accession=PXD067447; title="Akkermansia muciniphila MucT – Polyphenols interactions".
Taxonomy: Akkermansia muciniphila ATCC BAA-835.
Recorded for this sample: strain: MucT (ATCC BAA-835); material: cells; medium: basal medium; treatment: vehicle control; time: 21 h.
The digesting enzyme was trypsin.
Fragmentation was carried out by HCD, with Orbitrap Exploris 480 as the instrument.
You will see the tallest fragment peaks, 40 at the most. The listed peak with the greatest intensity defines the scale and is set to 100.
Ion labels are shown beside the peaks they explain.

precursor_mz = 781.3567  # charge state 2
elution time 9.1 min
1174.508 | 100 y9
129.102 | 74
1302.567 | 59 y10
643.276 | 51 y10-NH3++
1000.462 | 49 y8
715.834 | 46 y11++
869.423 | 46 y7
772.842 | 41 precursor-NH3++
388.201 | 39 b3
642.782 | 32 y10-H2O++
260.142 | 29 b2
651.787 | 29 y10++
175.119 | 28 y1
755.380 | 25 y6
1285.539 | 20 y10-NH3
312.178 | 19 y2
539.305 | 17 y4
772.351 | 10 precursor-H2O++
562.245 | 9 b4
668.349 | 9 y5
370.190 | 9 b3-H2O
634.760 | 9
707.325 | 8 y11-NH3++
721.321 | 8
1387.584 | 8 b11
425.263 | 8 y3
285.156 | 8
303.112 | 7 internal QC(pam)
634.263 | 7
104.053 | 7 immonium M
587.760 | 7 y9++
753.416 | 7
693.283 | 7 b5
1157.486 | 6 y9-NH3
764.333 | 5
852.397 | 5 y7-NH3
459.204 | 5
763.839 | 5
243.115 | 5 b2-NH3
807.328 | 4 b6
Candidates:
- MKQC(pam)MNSENLHR - probable
Modified residues: propionamide on C4 | Formula: C61H104N22O20S3 | Calculated mass: 1560.6959 Da | Error: +1.9 ppm | Cleavages seen: 11 of 11 | Organism: Akkermansia muciniphila | Neutral mass: 1560.699 Da